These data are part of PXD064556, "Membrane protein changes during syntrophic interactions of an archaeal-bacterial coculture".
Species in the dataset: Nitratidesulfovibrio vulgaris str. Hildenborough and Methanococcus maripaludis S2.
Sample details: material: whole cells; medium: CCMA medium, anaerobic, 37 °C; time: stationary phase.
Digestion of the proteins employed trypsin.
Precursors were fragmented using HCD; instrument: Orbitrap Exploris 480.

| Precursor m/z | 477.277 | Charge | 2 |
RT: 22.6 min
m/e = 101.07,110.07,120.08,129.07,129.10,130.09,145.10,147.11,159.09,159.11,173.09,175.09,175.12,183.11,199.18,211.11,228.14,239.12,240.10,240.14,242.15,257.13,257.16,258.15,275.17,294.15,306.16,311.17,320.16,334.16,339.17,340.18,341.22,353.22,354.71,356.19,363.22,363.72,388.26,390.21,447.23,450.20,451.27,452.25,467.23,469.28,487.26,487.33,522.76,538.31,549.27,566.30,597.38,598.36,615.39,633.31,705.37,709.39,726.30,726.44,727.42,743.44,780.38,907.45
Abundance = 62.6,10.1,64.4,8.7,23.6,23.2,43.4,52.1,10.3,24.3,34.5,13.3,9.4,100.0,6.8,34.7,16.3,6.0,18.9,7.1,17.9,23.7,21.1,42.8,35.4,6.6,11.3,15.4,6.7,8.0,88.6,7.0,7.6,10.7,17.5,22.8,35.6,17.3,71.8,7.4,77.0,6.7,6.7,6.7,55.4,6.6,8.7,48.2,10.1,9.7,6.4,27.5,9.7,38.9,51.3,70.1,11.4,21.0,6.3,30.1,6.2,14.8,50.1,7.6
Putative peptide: [-17.0265]-QVQQVLQK
Confidence: almost certain, 99%
Mods: cyclisation to pyroglutamate on the N-terminus; Calculated mass: 952.5342 Da; Explained intensity: 54%; Bonds covered: 6 of 7; From protein: ATP synthase subunit beta (atpD, Q72E04); Taxon: Nitratidesulfovibrio vulgaris; Neutral mass: 952.539 Da
Matched peaks: 101.07 Imm-Q; 129.10 y1-18; 130.09 y1-17; 147.11 y1; 183.11 a2; 211.11 b2; 228.14 internal-VQ; 242.15 internal-LQ; 257.13 internal-QQ; 257.16 y2-18; 258.15 y2-17; 275.17 y2; 311.17 a3; 339.17 b3; 341.22 internal-QVL; 356.19 internal-VQQ; 363.72 y6-17^2; 388.26 y3; 450.20 b4-17; 467.23 b4; 469.28 internal-QQVL; 549.27 b5-17; 566.30 b5; 598.36 y5-17; 615.39 y5; 743.44 y6
Looks chimeric with: TAFWGTNR [z=2] - 173.09 b2; 175.12 y1; 320.16 b3; 390.21 y3; 447.23 y4; 633.31 y5; 780.38 y6